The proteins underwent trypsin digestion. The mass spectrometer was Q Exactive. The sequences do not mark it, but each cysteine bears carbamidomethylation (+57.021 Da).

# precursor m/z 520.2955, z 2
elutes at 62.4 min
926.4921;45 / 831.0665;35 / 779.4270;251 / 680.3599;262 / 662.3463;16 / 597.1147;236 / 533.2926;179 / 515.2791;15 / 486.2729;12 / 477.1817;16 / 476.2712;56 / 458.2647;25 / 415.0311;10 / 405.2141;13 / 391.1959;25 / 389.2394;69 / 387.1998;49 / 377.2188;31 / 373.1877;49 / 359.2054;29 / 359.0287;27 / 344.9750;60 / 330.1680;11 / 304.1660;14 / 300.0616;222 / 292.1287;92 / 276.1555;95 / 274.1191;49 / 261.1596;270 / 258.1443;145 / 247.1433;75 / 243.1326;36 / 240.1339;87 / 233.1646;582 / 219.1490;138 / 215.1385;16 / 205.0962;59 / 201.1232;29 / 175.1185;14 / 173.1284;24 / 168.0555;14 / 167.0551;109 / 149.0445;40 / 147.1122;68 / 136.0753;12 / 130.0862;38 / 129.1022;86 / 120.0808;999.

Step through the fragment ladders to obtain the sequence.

For the precursor at m/z 520.2955 in charge state 2+, the neutral mass is 1038.576 Da.

y-ion series, C-terminus onward, starting at 19.018 (water plus a proton):
y1 147.1122: +128.0944 = K
y2 276.1555: +129.0433 = E
y3 389.2394: +113.0839 = L/I
y4 476.2712: +87.0318 = S
y5 533.2926: +57.0214 = G
y6 680.3599: +147.0673 = F
y7 779.4270: +99.0671 = V
y8 926.4921: +147.0651 = F
Between the last y ion and the whole peptide (MH+): 113.09 = L/I

The match is the peptide LFVFGSLEK. Its calculated mass is 1038.575 Da. The steps do not tell L from I, so the letters chosen there are not shown by the ladders.

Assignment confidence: very high, 99%
Ions assigned:
120.0808: Imm-F
233.1646: a2
261.1596: b2
680.3599: y6
779.4270: y7
533.2926: y5
258.1443: y2-18
219.1490: int(FV-28)
276.1555: y2
292.1287: int(FGS)
129.1022: y1-18
247.1433: int(FV)
389.2394: y3
147.1122: y1
205.0962: int(FG)
476.2712: y4
274.1191: int(FGS-18)
926.4921: y8
130.0862: y1-17
243.1326: int(LE)
201.1232: int(SL)
458.2647: y4-18
391.1959: int(VFGS)
173.1284: int(SL-28)
662.3463: y6-18
215.1385: int(LE-28)
515.2791: y5-18
304.1660: int(VFG)
405.2141: int(FGSL)
330.1680: int(SLE)